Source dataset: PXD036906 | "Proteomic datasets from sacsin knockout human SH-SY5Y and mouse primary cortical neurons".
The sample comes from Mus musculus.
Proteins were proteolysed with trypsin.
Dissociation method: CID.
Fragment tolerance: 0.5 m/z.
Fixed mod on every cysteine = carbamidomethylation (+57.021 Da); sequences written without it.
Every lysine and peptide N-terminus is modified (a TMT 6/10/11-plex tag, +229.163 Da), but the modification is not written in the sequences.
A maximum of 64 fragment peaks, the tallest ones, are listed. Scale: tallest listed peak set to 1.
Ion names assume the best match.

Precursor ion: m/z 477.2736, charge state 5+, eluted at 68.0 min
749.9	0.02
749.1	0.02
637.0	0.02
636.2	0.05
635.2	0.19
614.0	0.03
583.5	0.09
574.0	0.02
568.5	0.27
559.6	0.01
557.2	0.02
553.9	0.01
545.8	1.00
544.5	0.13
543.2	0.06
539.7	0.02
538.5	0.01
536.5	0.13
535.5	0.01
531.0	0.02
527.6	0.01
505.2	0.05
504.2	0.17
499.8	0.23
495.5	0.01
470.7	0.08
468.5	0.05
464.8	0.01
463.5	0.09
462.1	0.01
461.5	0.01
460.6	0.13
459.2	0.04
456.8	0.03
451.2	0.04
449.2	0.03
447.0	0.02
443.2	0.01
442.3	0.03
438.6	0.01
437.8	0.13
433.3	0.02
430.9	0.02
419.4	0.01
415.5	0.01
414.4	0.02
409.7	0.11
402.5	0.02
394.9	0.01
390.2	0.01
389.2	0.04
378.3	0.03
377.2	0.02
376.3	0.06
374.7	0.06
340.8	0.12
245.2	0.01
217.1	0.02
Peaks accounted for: b4²⁺ 340.8, y6²⁺ 374.7, y3 389.2, y3 13C 390.2, y4 504.2, y4 13C 505.2, b3 543.2, b10³⁺ 545.8, y12³⁺ 568.5, b11³⁺ 583.5, y5 635.2, y5 13C 636.2
Top candidate: ALEHAFKLEHIMDLTR
Confidence: 99%
Molecular formula: C102[13C]8H178N26[15N]2O28S; Calculated monoisotopic mass: 2381.3295 Da; Precursor error: +0.9 ppm; Explained intensity: 54%; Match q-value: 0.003; Source protein: Cytoplasmic dynein 1 heavy chain 1 (Dync1h1, Q9JHU4); Residues: 2434-2449